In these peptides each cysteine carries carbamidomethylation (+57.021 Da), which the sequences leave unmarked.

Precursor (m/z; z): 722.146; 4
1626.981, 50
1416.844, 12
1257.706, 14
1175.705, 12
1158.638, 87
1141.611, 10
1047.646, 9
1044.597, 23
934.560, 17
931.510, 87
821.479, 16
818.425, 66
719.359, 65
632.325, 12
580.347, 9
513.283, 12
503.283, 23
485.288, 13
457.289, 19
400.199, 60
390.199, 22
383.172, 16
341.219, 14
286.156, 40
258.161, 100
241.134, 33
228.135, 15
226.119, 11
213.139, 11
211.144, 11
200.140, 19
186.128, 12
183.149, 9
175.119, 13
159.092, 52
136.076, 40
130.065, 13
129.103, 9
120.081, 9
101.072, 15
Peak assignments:
175.119,y1 +R
457.289,y4 +PGK
821.479,y7 +VQH
934.560,y8 +L
1047.646,y9 +L
1175.705,y10 +Q
1416.844,y12 +LQ
1626.981,y14 +PL
101.072,immonium Q
136.076,immonium Y
Peptide: AAQPQVDEGLSYPLLQQLLVQHPGKR - 0.90
Modified residues: none
Formula: C129H209N37O38
Monoisotopic mass: 2884.5559 Da
Explained intensity: 19%
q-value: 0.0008
Precursor neutral mass: 2884.555 Da

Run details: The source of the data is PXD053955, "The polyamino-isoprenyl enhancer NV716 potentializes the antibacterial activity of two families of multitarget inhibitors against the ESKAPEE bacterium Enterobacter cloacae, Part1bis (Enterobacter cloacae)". In terms of species, the sample is from Enterobacter cloacae. Protein digestion was performed with trypsin. Tandem mass spectra were obtained on Q Exactive Plus. Note that fragments of known charge are reported as if singly charged.